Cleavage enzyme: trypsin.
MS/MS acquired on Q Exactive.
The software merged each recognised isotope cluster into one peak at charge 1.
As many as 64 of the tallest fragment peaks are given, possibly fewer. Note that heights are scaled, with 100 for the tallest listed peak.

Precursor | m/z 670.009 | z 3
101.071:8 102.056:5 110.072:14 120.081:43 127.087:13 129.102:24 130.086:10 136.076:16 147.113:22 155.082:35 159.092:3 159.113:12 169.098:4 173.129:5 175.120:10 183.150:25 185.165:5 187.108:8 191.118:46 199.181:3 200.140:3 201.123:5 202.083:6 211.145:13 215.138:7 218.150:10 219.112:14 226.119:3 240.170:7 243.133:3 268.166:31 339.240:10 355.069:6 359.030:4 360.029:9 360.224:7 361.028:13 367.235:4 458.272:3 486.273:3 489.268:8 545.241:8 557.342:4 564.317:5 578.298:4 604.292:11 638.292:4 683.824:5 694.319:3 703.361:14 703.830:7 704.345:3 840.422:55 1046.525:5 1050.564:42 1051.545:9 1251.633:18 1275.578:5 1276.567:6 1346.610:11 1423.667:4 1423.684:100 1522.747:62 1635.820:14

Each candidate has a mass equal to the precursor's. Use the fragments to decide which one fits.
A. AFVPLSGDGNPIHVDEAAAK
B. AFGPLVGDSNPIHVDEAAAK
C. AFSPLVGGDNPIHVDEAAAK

Selected: B, AFGPLVGDSNPIHVDEAAAK. The b and y ions that match come to 9 for A, 15 for B and 9 for C.

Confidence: 0.99
Assignments:
imm E 102.056
imm H 110.072
imm F 120.081
GP-CO internal 127.087
y1-H2O 129.102
y1-NH3 130.086
y1 147.113
GP internal 155.082
PL-CO internal 183.150
a2 191.118
y2-H2O 200.140
y2-NH3 201.123
SN internal 202.083
PL internal 211.145
y2 218.150
b2 219.112
GPL internal 268.166
y4 360.224
GPLV internal 367.235
b5 486.273
y5 489.268
y17^3 578.298
y6 604.292
y13^2 683.824
y7 703.361
y14-NH3^2 703.830
y8 840.422
y10 1050.564
y12 1251.633
y14 1423.684
y15 1522.747
y16 1635.820